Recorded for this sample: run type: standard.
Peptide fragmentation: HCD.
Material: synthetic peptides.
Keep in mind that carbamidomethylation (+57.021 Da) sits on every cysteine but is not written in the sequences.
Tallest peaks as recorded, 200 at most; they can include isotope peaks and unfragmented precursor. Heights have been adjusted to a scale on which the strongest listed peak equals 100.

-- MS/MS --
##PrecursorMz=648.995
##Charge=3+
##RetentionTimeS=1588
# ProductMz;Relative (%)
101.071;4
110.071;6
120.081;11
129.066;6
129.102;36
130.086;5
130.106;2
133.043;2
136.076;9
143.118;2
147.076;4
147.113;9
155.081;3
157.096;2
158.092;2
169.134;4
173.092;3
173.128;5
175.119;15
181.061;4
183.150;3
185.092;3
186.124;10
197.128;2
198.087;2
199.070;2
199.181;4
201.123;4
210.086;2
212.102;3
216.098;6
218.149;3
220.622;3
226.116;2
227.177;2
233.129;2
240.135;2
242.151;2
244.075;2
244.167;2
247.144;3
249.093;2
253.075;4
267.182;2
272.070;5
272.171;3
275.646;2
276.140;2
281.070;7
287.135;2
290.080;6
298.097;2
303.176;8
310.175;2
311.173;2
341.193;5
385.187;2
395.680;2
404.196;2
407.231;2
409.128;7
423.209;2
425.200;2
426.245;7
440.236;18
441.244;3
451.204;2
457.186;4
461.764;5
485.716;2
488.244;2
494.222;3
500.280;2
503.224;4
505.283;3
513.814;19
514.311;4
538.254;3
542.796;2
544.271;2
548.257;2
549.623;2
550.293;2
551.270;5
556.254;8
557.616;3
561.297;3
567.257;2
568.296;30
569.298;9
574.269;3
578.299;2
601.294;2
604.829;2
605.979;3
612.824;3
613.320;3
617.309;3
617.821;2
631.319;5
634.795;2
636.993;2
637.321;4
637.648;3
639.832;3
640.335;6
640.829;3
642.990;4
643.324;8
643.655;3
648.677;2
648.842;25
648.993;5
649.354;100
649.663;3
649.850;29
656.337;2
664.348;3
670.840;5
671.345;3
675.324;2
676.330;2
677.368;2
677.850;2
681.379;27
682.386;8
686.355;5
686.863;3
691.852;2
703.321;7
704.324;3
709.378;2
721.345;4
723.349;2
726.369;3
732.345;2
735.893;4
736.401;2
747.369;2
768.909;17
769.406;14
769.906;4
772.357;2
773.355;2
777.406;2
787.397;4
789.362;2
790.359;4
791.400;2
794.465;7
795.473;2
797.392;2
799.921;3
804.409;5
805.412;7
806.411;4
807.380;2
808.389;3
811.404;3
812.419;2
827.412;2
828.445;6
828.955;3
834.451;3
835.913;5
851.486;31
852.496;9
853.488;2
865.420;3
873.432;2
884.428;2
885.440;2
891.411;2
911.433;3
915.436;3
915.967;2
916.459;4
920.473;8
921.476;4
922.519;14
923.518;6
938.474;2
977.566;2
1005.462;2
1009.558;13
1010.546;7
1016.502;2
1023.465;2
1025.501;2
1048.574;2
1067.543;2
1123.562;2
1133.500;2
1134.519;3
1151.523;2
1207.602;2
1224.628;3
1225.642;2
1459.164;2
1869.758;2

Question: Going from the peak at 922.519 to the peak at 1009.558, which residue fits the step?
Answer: Subtraction gives 87.039, which matches the residue mass of serine (S) (87.032).

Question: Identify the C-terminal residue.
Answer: It is arginine (R).

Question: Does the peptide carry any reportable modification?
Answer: None to report.

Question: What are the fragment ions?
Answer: y(1) (175.119); y(2) (303.176); y(3) (440.236); y(3)²⁺ (220.622); y(4) (568.296); y(5) (681.379); y(5)²⁺ (341.193); y(6) (794.465); y(7) (851.486); y(7)²⁺ (426.245); y(8) (922.519); y(8)²⁺ (461.764); y(9) (1009.558); y(9)²⁺ (505.283); y(11) (1224.628); y(11)²⁺ (612.824); y(12)²⁺ (686.355); y(13)²⁺ (735.893); y(15)²⁺ (828.445); y(16)³⁺ (605.979); b(2) (290.080); b(5) (574.269); b(6) (721.345); b(9) (1023.465); b(11) (1151.523); y(1)-NH3 (158.092); y(3)-NH3 (423.209); y(4)-NH3 (551.270); y(4)-NH3²⁺ (276.140); y(5)-NH3 (664.348); y(7)-NH3 (834.451); y(11)-NH3 (1207.602); y(12)-NH3²⁺ (677.850); b(2)-H2O (272.070); b(4)-H2O (457.186); b(5)-H2O (556.254); b(6)-H2O (703.321); b(7)-H2O (790.359); b(7)-H2O²⁺ (395.680); b(9)-H2O (1005.462); b(9)-H2O²⁺ (503.224); b(11)-H2O (1133.500); b(11)-H2O²⁺ (567.257); prec-H2O³⁺ (642.990); prec-NH3³⁺ (643.324); prec³⁺ (648.993); internal AG (129.066); internal GK (186.124); internal SQ-H2O (198.087); internal LI-CO (199.181); internal SQ (216.098); internal LI (227.177); internal IQ (242.151); internal VF (247.144); internal QSA (287.135); imm Q (101.071); imm H (110.071); imm F (120.081); imm C(cam) (133.043); y(4) M+1 (569.298); prec-NH3³⁺ M+1 (643.655); y(5) M+1 (682.386); y(12)²⁺ M+1 (686.863); b(6)-H2O M+1 (704.324); y(13)²⁺ M+1 (736.401); y(6) M+1 (795.473); y(7) M+1 (852.496); y(8) M+1 (923.518); y(11) M+1 (1225.642)

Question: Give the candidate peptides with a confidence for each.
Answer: {"ECGKVFSQSAGLIQHQR": "99%"}